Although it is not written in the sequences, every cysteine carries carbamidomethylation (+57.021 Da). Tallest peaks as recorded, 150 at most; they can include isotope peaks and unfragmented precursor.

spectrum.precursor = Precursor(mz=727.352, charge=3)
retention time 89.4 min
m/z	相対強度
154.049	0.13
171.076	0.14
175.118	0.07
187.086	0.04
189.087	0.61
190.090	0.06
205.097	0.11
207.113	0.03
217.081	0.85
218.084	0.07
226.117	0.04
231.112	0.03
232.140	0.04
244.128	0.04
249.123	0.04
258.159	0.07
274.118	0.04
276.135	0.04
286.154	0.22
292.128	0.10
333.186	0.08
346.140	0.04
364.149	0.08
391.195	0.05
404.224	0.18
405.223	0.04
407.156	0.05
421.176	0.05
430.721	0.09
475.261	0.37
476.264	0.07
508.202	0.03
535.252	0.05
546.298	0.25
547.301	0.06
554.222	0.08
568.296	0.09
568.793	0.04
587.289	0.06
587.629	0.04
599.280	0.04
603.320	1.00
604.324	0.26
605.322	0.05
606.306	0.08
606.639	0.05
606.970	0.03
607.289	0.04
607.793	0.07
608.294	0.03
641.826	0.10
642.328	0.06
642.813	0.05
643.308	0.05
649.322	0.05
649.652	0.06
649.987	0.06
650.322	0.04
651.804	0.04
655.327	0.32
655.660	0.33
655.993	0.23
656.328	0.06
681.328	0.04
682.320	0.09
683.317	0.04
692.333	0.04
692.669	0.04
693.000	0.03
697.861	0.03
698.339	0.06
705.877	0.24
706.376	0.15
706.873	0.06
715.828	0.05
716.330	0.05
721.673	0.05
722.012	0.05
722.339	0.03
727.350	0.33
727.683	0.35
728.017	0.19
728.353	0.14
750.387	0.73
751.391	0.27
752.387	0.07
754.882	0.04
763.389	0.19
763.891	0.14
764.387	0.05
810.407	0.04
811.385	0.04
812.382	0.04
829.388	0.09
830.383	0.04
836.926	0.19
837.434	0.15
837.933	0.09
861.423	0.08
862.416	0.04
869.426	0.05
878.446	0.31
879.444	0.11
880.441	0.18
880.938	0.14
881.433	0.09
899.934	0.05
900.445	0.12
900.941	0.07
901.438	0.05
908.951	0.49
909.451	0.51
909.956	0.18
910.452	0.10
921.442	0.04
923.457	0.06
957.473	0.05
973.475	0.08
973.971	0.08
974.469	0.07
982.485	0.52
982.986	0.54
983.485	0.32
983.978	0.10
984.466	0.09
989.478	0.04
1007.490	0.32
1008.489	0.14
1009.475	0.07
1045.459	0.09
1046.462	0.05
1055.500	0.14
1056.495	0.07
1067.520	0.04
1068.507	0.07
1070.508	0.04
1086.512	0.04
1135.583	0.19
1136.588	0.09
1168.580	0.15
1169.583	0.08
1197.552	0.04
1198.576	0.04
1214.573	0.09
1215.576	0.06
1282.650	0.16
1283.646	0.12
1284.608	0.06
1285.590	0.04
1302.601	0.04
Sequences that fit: {"SEFGSFDKFKEQFGAAATGR": 0.99}
Elemental formula: C98H142N26O31
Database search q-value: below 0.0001
Protein: Superoxide dismutase (BATR1942_10825, A0ABM5LYY9)
Residues: 107-126
Organism: Bacillus atrophaeus
Order not fixed by the main ion series: none
What each peak is: 175.12: y1 | 232.14: y2 | 333.19: y3 | 404.22: y4 | 475.26: y5 | 546.30: y6 | 603.32: y7 | 750.39: y8 | 878.45: y9 | 1007.49: y10 | 1135.58: y11 | 568.30: y11++ | 1282.65: y12 | 641.83: y12++ | 705.88: y13++ | 763.39: y14++ | 836.93: y15++ | 880.44: y16++ | 908.95: y17++ | 606.31: y17+++ | 982.49: y18++ | 655.33: y18+++ | 698.34: y19+++ | 217.08: b2 | 364.15: b3 | 508.20: b5 | 1045.46: b9 | 1302.60: b11 | 651.80: b11++ | 715.83: b12++ | 861.42: y9-NH3 | 430.72: y9-H2O++ | 989.48: y10-H2O | 754.88: y14-NH3++ | 900.45: y17-NH3++ | 973.48: y18-H2O++ | 346.14: b3-H2O | 189.09: a2 | 721.67: precursor-NH3+++ | 727.35: precursor+++ | 205.10: int FG | 244.13: int DK | 274.12: int FGS-H2O | 276.14: int QF | 292.13: int FGS | 391.20: int FDK | 407.16: int GSFD | 190.09: a2 M+1 | 218.08: b2 M+1 | 476.26: y5 M+1 | 547.30: y6 M+1 | 568.79: y11++ M+1 | 604.32: y7 M+1 | 605.32: y7 M+2 | 606.64: y17+++ M+1 | 606.97: y17+++ M+2 | 642.33: y12++ M+1 | 655.66: y18+++ M+1 | 655.99: y18+++ M+2 | 656.33: y18+++ M+3 | 706.38: y13++ M+1 | 706.87: y13++ M+2 | 716.33: b12++ M+1 | 722.01: precursor-NH3+++ M+1 | 727.68: precursor+++ M+1 | 728.02: precursor+++ M+2 | 728.35: precursor+++ M+3 | 751.39: y8 M+1 | 763.89: y14++ M+1 | 764.39: y14++ M+2 | 837.43: y15++ M+1 | 837.93: y15++ M+2 | 879.44: y9 M+1 | 880.94: y16++ M+1 | 881.43: y16++ M+2 | 900.94: y17-NH3++ M+1 | 901.44: y17-NH3++ M+2 | 909.45: y17++ M+1 | 909.96: y17++ M+2 | 910.45: y17++ M+3 | 973.97: y18-H2O++ M+1 | 974.47: y18-H2O++ M+2 | 982.99: y18++ M+1 | 983.49: y18++ M+2 | 1008.49: y10 M+1 | 1046.46: b9 M+1 | 1136.59: y11 M+1 | 1283.65: y12 M+1

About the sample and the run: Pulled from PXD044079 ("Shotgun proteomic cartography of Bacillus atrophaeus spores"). Material from Bacillus atrophaeus ATCC 9372 was analysed. Protease for the digest: trypsin. Measurements were performed with Q Exactive HF as the instrument.